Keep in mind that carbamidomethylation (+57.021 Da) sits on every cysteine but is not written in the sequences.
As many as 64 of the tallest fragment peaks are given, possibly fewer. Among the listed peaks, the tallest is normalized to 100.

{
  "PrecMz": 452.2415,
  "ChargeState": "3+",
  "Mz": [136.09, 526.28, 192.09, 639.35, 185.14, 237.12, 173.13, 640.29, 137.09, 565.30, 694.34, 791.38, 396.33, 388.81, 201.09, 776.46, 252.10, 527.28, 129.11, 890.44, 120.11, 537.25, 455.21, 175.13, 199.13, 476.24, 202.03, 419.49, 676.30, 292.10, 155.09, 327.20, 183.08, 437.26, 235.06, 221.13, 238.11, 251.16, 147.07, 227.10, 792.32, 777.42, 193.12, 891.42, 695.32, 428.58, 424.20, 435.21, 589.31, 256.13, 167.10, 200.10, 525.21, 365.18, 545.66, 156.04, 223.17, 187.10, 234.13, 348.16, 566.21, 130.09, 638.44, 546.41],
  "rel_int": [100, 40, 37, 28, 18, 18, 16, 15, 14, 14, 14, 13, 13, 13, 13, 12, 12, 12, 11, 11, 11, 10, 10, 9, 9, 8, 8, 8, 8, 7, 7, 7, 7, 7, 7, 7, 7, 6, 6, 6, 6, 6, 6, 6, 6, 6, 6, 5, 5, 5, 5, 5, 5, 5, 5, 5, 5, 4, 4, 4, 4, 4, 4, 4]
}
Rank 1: YTSLNHLAQAAR[+10.0083]
Estimated confidence: very high, 99%
Other candidates: none in contention
Chemical formula: C52[13C]6H93N15[15N]4O18
Precursor error: -0.1 ppm
Intensity explained: 45%
Backbone bonds with an ion: 8 of 11
Precursor neutral mass: 1353.703 Da
What each peak is: 136.09 = imm(Y); 167.10 = y(1)-H2O; 185.14 = y(1); 237.12 = a(2); 256.13 = y(2); 327.20 = y(3); 388.81 = y(7) 2+; 455.21 = y(4); 526.28 = y(5); 527.28 = y(5) iso1; 537.25 = y(10)-NH3 2+ or y(10)-H2O 2+; 639.35 = y(6); 640.29 = y(6) iso1; 776.46 = y(7); 777.42 = y(7) iso1; 890.44 = y(8); 891.42 = y(8) iso1

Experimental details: Organism of origin: Homo sapiens. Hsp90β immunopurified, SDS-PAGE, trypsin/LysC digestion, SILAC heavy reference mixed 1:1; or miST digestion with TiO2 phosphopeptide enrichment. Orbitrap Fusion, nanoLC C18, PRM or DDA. Acquired on Orbitrap Fusion. Fragment m/z values are accurate only to about 0.5.